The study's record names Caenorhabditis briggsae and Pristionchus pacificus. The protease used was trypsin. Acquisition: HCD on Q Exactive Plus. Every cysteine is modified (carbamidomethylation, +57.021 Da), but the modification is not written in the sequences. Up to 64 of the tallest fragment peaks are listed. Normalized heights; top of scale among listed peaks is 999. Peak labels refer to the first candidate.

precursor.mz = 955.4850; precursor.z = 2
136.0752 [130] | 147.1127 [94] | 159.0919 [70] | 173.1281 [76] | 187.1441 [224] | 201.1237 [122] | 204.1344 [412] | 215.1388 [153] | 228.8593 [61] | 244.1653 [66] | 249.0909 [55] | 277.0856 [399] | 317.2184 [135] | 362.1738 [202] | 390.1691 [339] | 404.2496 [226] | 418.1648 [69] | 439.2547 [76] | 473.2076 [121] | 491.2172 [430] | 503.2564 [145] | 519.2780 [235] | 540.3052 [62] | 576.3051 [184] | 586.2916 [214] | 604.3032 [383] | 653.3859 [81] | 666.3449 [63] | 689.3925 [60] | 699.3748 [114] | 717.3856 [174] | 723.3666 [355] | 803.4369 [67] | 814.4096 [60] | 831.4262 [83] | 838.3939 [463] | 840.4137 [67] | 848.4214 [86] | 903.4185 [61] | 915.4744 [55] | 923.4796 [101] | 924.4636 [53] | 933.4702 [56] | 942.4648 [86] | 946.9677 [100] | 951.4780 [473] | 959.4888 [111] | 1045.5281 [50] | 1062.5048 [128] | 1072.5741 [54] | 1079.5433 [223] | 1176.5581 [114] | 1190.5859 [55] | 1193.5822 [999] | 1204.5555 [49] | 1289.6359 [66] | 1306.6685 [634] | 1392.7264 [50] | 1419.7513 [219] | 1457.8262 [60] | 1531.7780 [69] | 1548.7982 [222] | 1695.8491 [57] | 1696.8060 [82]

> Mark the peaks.
147.1127 (y1), 204.1344 (y2), 317.2184 (y3), 404.2496 (y4), 519.2780 (y5), 666.3449 (y6), 723.3666 (y7), 838.3939 (y8), 951.4780 (y9), 1079.5433 (y10), 1193.5822 (y11), 1306.6685 (y12), 1419.7513 (y13), 1548.7982 (y14), 848.4214 (y15²⁺), 215.1388 (b2), 362.1738 (b3), 491.2172 (b4), 604.3032 (b5), 717.3856 (b6), 831.4262 (b7), 959.4888 (b8), 1072.5741 (b9), 933.4702 (y9-H2O), 1062.5048 (y10-NH3), 1176.5581 (y11-NH3), 1289.6359 (y12-NH3), 1531.7780 (y14-NH3), 473.2076 (b4-H2O), 540.3052 (b5-CH4SO), 586.2916 (b5-H2O), 653.3859 (b6-CH4SO), 699.3748 (b6-H2O), 814.4096 (b7-NH3), 942.4648 (b8-NH3), 187.1441 (a2), 576.3051 (a5), 689.3925 (a6), 803.4369 (a7), 923.4796 (parent-CH4SO²⁺), 946.9677 (parent-NH3²⁺), 173.1281 (int(SL-CO)), 201.1237 (int(SL)), 249.0909 (int(M(ox)E-CO)), 277.0856 (int(M(ox)E)), 390.1691 (int(LM(ox)E)), 503.2564 (int(LM(ox)EL))

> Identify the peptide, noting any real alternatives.
1. TLM(ox)ELLNQLDGFDSLGK: 99%